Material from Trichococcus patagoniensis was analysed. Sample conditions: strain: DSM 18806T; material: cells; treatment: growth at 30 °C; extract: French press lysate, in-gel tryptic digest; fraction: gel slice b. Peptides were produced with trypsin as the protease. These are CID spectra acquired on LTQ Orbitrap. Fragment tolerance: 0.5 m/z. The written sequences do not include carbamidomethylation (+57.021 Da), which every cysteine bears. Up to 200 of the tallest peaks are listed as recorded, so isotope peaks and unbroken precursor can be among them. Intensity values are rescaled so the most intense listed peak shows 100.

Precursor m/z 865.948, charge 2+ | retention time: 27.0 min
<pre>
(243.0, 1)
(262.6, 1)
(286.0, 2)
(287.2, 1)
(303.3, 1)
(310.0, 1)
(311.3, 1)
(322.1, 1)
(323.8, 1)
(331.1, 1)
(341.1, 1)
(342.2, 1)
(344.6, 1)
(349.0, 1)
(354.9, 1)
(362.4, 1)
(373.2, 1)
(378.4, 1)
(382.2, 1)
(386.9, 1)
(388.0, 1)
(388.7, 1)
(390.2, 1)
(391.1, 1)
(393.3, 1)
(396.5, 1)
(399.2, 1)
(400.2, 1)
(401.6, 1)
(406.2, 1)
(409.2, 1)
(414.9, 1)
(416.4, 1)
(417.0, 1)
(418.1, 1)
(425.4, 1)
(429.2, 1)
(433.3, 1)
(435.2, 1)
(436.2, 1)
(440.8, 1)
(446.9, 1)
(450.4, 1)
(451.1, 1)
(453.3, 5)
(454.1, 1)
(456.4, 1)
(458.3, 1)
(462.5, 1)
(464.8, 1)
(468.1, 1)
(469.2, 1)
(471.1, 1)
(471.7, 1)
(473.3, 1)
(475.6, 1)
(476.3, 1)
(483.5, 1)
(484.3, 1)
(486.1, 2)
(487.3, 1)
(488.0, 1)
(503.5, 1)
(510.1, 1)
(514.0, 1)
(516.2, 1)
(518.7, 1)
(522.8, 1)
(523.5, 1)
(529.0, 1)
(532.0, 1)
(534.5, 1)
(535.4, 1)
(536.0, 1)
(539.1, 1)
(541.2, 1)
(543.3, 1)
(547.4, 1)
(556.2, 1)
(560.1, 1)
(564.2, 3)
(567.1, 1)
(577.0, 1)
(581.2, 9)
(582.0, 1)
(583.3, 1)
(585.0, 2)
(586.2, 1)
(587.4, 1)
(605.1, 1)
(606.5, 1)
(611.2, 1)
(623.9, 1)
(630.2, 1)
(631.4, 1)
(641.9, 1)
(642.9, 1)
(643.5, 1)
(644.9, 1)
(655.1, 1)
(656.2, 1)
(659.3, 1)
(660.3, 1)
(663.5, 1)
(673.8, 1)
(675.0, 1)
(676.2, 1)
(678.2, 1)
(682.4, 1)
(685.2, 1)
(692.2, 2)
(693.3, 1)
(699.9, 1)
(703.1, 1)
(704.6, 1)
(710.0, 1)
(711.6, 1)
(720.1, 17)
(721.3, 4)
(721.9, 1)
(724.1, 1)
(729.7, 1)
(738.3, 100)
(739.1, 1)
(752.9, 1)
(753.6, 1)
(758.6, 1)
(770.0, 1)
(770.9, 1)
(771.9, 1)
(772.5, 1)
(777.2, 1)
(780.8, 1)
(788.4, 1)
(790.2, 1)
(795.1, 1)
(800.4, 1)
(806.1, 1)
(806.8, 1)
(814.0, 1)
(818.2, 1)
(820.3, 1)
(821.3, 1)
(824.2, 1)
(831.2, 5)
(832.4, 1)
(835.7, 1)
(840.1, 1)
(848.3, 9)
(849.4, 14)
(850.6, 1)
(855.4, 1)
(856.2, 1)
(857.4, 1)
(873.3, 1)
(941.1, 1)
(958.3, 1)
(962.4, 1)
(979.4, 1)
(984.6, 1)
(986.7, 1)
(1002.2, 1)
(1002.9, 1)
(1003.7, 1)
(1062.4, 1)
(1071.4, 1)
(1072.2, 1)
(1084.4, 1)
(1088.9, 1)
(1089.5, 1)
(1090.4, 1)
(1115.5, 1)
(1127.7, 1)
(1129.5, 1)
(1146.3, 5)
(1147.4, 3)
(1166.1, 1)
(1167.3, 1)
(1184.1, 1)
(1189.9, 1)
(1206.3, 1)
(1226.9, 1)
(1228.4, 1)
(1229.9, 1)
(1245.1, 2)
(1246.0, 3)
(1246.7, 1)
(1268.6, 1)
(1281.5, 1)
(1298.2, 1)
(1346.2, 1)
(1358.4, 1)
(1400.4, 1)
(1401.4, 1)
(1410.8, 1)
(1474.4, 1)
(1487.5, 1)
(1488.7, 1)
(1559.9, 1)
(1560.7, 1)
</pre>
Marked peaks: 1146.3 -> y11; 1147.4 -> y11 M+1
Plausible peptides:
1. VASDIVGSENVITDSPK | 90%
PTMs: none
Formula: C73H123N19O29
Share of listed intensity explained: 3%
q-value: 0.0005
Protein: Amidohydrolase (C8U37_11716, A0A2T5IF06)
Taxon: Trichococcus patagoniensis
Order not shown by the fragments: V1-V6, G7-K17